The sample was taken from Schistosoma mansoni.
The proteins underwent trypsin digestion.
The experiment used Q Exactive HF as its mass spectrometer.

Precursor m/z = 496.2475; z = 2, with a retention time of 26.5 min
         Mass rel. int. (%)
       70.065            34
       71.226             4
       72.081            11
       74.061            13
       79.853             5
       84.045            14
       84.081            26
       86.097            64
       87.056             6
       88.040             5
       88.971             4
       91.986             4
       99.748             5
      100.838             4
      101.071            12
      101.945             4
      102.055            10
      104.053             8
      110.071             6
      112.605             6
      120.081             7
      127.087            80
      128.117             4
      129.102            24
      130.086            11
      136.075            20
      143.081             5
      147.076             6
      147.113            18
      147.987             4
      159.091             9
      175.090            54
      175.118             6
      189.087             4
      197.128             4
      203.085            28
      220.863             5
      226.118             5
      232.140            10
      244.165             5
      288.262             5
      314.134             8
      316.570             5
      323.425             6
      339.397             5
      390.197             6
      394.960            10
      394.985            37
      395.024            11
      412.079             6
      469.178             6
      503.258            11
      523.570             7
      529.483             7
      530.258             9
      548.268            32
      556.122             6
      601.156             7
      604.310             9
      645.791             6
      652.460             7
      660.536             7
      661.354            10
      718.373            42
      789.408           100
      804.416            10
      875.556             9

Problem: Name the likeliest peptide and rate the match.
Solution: AMAGLGTNEK (99%)

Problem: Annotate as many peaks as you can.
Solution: {"74.061": "imm T", "84.045": "imm E-H2O", "84.081": "imm K-NH3", "86.097": "imm L/I", "87.056": "imm N", "102.055": "imm E", "104.053": "imm M", "129.102": "y1-H2O", "130.086": "y1-NH3", "147.113": "y1", "175.090": "a2", "203.085": "b2", "390.197": "y3", "530.258": "y5-H2O", "548.268": "y5", "661.354": "y6", "718.373": "y7", "789.408": "y8"}

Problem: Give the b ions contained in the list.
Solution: b2.

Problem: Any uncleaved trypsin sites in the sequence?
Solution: No, none.